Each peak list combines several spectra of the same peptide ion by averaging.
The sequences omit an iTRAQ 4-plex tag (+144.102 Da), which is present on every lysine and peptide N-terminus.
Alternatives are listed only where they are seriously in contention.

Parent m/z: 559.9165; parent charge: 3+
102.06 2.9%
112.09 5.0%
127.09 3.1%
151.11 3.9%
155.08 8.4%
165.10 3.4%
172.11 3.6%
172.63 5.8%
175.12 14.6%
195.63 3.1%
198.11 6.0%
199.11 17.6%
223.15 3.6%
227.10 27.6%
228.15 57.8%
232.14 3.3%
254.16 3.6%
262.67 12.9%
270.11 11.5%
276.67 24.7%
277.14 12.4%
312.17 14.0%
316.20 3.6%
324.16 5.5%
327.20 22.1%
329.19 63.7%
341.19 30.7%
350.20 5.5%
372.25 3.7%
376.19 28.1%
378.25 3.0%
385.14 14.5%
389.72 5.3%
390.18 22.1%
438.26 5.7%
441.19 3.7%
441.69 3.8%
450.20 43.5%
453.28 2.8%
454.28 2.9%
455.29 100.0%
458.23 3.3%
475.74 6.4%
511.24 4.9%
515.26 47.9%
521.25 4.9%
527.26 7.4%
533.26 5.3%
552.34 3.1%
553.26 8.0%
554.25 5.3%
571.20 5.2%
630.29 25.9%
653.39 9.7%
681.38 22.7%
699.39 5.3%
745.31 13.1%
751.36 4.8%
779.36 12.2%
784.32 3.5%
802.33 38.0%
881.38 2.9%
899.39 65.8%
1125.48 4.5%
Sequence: RAT(+79.97)PEPGDDGEPGR
ID confidence: high, 99%
PTMs: phosphorylation on T3 | Molecular formula: C62[13C]3H105N21[15N]O28P | Matched intensity: 85% | Bonds covered: 12 of 13 | Residues the ladder does not order: P4-E5
Labelled peaks: 175.12 = y1 +R | 232.14 = y2 +G | 329.19 = y3 +P | 165.10 = y3^2 | 458.23 = y4 +E | 515.26 = y5 +G | 630.29 = y6 +D | 745.31 = y7 +D | 802.33 = y8 +G | 899.39 = y9 +P | 450.20 = y9^2 | 1125.48 = y11 +PE | 151.11 = b1^2 +R | 372.25 = b2 +A | 553.26 = b3 +T(+79.97) | 277.14 = b3^2 | 779.36 = b5 +PE | 390.18 = b5^2 | 312.17 = y3-NH3 | 784.32 = y8-H2O | 881.38 = y9-H2O | 441.19 = y9-H2O^2 | 455.29 = b3-H3PO4 | 228.15 = b3-H3PO4^2 | 552.34 = b4-H3PO4 | 276.67 = b4-H3PO4^2 | 681.38 = b5-H3PO4 | 341.19 = b5-H3PO4^2 | 389.72 = b6-H3PO4^2 | 475.74 = b8-H3PO4^2 | 533.26 = b9-H3PO4^2 | 751.36 = a5 | 527.26 = precursor-H3PO4^3 | 127.09 = internal-PG-CO | 155.08 = internal-PG | 199.11 = internal-PE-CO | 227.10 = internal-PE | 270.11 = internal-PGD | 324.16 = internal-PEP | 385.14 = internal-PGDD | 571.20 = internal-PGDDGE | 102.06 = imm(E) | 112.09 = imm(R-NH3) | 441.69 = y9-H2O^2 M+1

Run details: The sample comes from Mus musculus. The spectra were recorded with HCD fragmentation.